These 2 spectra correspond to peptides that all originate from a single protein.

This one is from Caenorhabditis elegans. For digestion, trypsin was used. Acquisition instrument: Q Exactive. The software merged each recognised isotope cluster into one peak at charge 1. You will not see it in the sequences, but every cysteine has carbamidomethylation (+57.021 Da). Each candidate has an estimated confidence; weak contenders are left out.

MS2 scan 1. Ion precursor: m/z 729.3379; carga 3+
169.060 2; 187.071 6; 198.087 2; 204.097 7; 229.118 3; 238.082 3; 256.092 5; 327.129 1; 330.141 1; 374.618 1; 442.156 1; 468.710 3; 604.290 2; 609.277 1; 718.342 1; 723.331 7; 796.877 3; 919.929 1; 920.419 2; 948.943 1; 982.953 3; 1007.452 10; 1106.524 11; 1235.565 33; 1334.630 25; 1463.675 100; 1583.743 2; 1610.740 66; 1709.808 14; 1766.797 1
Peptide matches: {"EGERPTEHAVEVEFVEGSAN": "confident"}
Fragment assignments: 204.097 (y2) | 723.331 (y7) | 187.071 (b2) | 468.710 (b8++) | 1007.452 (b9) | 1106.524 (b10) | 1235.565 (b11) | 1334.630 (b12) | 1463.675 (b13) | 1610.740 (b14) | 1709.808 (b15) | 919.929 (b16++) | 330.141 (y4-H2O) | 169.060 (b2-H2O) | 609.277 (b11-H2O++) | 982.953 (b18-H2O++) | 229.118 (int(VE))

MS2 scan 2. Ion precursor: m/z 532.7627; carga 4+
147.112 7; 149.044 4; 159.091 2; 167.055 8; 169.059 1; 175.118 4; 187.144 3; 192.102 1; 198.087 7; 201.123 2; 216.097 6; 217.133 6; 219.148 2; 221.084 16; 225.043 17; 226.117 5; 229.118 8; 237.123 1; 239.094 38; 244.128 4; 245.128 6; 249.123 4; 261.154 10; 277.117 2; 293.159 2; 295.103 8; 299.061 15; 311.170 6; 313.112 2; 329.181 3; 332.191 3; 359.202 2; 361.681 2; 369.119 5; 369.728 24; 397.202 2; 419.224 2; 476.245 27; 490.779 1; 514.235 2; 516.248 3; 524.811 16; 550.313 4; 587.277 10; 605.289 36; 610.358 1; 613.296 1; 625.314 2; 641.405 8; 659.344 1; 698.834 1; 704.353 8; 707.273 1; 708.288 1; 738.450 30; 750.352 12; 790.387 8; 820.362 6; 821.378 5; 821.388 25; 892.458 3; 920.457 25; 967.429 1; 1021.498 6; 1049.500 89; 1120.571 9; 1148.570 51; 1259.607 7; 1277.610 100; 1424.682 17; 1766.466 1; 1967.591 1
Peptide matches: {"ERPTEHAVEVEFVEGSANK": "confident"}
Fragment assignments: 147.112 (y1) | 261.154 (y2) | 332.191 (y3) | 419.224 (y4) | 476.245 (y5) | 605.289 (y6) | 704.353 (y7) | 192.102 (b3++) | 613.296 (b5) | 750.352 (b6) | 821.388 (b7) | 920.457 (b8) | 1049.500 (b9) | 1148.570 (b10) | 1277.610 (b11) | 1424.682 (b12) | 244.128 (y2-NH3) | 587.277 (y6-H2O) | 516.248 (b9-H2O++) | 1259.607 (b11-H2O) | 892.458 (a8) | 1021.498 (a9) | 1120.571 (a10) | 198.087 (int(GSA-H2O)) | 201.123 (int(VE-CO)) | 216.097 (int(GSA)) | 229.118 (int(VE)) | 249.123 (int(EF-CO)) | 277.117 (int(EF))

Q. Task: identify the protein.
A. Propionyl-CoA carboxylase alpha chain, mitochondrial (pcca-1, Q19842).

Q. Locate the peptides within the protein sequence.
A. EGERPTEHAVEVEFVEGSAN (557-576), ERPTEHAVEVEFVEGSANK (559-577).

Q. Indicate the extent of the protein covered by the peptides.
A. Residues covered: 21; residues in the protein: 724; coverage: 3%.